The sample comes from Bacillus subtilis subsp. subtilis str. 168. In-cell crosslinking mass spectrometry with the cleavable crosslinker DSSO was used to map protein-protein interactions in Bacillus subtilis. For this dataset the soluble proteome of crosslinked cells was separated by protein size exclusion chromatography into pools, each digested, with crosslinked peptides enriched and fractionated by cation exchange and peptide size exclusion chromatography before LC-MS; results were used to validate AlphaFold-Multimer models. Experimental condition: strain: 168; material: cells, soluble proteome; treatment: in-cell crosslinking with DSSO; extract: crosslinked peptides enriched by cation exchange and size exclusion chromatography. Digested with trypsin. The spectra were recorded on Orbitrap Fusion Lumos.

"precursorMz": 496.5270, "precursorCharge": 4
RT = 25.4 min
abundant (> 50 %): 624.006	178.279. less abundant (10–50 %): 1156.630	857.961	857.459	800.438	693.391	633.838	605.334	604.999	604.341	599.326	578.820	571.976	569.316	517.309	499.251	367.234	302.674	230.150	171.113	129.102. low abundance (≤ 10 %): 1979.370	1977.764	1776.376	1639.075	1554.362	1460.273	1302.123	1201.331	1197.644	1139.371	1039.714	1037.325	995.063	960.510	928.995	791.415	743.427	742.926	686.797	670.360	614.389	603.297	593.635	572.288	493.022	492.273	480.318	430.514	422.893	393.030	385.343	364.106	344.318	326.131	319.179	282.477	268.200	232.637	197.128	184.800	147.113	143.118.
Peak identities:
147.11 → y1
517.31 → y5
604.34 → y6
302.67 → y6 2+
960.51 → y9
1156.63 → y11
578.82 → y11 2+
693.39 → y13 2+
742.93 → y14 2+
800.44 → y15 2+
857.46 → y16 2+
571.98 → y16 3+
605.00 → y17 3+
624.01 → y18 3+
171.11 → b2
499.25 → b5
569.32 → b11 2+
633.84 → b12 2+
129.10 → y1-H2O
143.12 → a2
492.27 → precursor-NH3 4+
197.13 → int PV
230.15 → int TK
605.33 → y17 3+ isotope
743.43 → y14 2+ isotope
857.96 → y16 2+ isotope
Top hit: LGVNDVTKPVNELSGGQKK (0.99)
Monoisotopic mass: 1982.0797 Da; Backbone bonds with an ion: 13 of 18; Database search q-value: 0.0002; Protein match: Uncharacterized ABC transporter ATP-binding protein YfmR (yfmR, O06476); Protein positions: 147-165; Species: Bacillus subtilis; Measured neutral mass: 1982.079 Da